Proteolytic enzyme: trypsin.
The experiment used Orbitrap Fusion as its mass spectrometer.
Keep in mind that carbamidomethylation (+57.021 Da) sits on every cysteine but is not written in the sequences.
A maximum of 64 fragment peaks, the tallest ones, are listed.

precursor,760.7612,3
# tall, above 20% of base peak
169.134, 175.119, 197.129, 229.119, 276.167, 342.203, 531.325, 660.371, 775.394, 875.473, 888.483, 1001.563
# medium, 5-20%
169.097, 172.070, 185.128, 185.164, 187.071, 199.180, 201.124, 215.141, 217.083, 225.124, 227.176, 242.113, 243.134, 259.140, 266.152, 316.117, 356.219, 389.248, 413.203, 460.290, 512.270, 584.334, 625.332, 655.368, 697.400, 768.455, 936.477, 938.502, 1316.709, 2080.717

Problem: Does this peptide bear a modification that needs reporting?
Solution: Nope.

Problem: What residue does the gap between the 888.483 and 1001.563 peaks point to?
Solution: The observed gap, 113.080, agrees with the residue mass of leucine or isoleucine (L/I), 113.084.

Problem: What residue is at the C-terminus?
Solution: Arginine, symbol R.

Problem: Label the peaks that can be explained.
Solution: y1 +R 175.12 | y2 +T 276.17 | y3 +I 389.25 | y4 +A 460.29 | y5 +A 531.33 | y6 +E 660.37 | y7 +D 775.39 | y8 +L 888.48 | y9 +I 1001.56 | y12 +SEV 1316.71 | b2 +LD 229.12 | b3 +L 342.20 | b5 +IE 584.33 | b7 +LA 768.46 | y2-NH3 259.14 | a2 201.12 | internal AP 169.10 | internal PV-CO 169.13 | internal LA 185.13 | internal PV 197.13 | internal LI-CO 199.18 | internal IT 215.14 | internal SE 217.08 | internal IE-H2O 225.12 | internal LI 227.18 | internal IE 243.13 | internal DEA 316.12 | internal LIE 356.22 | internal PVSE 413.20 | internal PVSEV 512.27

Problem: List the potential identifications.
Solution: LDLIELAPVSEVILDEAAITR (confidence 0.98)

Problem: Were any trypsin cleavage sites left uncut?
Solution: No, none.